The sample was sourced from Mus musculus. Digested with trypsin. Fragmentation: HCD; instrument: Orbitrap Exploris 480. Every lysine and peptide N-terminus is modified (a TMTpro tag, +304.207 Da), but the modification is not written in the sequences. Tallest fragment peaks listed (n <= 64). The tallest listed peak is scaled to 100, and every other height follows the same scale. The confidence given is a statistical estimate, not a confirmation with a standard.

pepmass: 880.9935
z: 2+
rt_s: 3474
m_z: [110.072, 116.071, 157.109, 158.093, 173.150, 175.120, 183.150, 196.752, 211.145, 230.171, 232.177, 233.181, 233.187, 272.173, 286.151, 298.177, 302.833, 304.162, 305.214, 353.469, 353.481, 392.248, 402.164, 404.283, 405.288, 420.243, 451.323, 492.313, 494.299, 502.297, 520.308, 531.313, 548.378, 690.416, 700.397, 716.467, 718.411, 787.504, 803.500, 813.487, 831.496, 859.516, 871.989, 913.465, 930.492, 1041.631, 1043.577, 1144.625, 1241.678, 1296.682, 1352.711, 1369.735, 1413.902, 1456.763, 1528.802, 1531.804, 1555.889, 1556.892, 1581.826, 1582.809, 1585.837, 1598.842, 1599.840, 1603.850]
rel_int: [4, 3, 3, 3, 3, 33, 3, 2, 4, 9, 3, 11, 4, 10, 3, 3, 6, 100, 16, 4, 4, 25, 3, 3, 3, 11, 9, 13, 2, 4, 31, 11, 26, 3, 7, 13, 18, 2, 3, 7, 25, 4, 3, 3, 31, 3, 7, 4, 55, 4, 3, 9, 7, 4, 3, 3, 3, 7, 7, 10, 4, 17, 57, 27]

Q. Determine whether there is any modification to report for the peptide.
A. Negative.

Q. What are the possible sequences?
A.
  SQPTLPISTIDER	99%

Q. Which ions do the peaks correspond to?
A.
304.162: y2
1241.678: y11
175.120: y1
930.492: y8
520.308: b2
831.496: b5
392.248: b1
718.411: b4
305.214: cleaved tag
492.313: a2
1369.735: y12
1043.577: y9
700.397: b4-H2O
813.487: b5-H2O
502.297: b2-H2O
211.145: int(LP)
1144.625: y10
183.150: int(LP-CO)
1352.711: y12-NH3
803.500: a5
871.989: precursor-H2O²⁺
158.093: y1-NH3
298.177: int(PIS)
402.164: y3-NH3
690.416: a4
1041.631: b7
286.151: y2-H2O
913.465: y8-NH3
157.109: y1-H2O